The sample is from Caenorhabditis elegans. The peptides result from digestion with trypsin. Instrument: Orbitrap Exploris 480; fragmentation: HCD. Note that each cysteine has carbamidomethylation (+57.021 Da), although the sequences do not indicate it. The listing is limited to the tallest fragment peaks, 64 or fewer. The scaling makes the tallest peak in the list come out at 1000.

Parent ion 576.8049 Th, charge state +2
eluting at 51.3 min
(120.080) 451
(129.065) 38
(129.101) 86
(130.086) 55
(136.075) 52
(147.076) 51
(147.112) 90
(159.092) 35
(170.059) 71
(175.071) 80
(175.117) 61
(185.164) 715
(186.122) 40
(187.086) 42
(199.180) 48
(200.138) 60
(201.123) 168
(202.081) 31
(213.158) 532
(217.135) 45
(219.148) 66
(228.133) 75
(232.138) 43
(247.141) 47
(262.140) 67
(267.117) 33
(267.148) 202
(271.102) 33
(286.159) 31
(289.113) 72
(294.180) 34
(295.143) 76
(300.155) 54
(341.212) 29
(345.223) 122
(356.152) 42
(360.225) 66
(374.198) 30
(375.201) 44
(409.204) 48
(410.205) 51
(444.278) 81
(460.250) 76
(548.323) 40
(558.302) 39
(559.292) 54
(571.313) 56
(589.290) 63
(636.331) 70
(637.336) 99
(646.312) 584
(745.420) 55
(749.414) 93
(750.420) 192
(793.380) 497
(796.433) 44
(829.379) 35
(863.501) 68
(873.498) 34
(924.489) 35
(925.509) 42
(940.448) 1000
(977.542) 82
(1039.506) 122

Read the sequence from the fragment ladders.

Precursor at m/z 576.8049 and 2+, hence neutral mass 1151.595 Da.

y ions: C-terminus first, starting mass water plus a proton (19.018):
y1 175.117: +156.099 = R
y2 232.138: +57.021 = G
y3 345.223: +113.085 = L/I
y4 460.250: +115.027 = D
y5 589.290: +129.040 = E
y6 646.312: +57.022 = G
y7 793.380: +147.068 = F
y8 940.448: +147.068 = F
y9 1039.506: +99.058 = V
Remainder from the last y ion to MH+: 113.10 = L/I

b-ion series, N-terminus onward, starting at 1.007 (a proton):
b2 213.158: +212.151 = a gap that may be L/I + V (this step gives no order)
b3 360.225: +147.067 = F

Matched peptide: IVFFGEDLGR. Calculated mass: 1151.598 Da. Caveat: nothing in these steps tells L from I.

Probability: 99%
Interpreted peaks: imm(F) at 120.080; y1+ at 175.117; a2+ at 185.164; b2+ at 213.158; int(VF-CO) at 219.148; y2+ at 232.138; int(VF) at 247.141; int(FF-CO) at 267.148; int(FF) at 295.143; y3+ at 345.223; b3+ at 360.225; y4+ at 460.250; y5+ at 589.290; y6+ at 646.312; y7+ at 793.380; y8+ at 940.448; y9+ at 1039.506